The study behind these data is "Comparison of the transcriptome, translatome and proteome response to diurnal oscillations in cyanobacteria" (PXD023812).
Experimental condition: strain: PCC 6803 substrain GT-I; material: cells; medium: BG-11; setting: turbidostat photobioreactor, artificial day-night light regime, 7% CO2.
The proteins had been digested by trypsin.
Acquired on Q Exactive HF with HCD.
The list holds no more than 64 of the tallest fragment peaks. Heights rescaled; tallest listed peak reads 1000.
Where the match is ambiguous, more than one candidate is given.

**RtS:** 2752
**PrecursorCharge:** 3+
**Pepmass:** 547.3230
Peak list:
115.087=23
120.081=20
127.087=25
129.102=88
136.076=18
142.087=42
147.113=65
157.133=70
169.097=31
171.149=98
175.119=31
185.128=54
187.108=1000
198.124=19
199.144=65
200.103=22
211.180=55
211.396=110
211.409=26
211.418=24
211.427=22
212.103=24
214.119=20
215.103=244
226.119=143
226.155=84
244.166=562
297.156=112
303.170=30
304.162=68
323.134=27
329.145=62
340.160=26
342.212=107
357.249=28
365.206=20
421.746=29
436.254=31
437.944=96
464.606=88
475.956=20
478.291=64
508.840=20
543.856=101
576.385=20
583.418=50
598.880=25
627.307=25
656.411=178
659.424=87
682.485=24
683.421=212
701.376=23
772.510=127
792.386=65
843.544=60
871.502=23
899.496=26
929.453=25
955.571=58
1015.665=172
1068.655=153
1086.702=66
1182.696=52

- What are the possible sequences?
  DVNPQAPVHVLLIPK, 0.99

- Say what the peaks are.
  y1-H2O 129.102, y1 147.113, internal-AP 169.097, a2 187.108, internal-PQ-CO 198.124, internal-QA 200.103, internal-NP 212.103, internal-VN 214.119, b2 215.103, internal-PQ 226.119, y2-H2O 226.155, y2 244.166, internal-PQA 297.156, b3 329.145, internal-NPQ 340.160, y3 357.249, y12 3+ 437.944, y13 3+ 475.956, y10 2+ 543.856, y5 583.418, y12 2+ 656.411, internal-PVHVLL 659.424, y6 682.485, y9 1015.665, y10 1086.702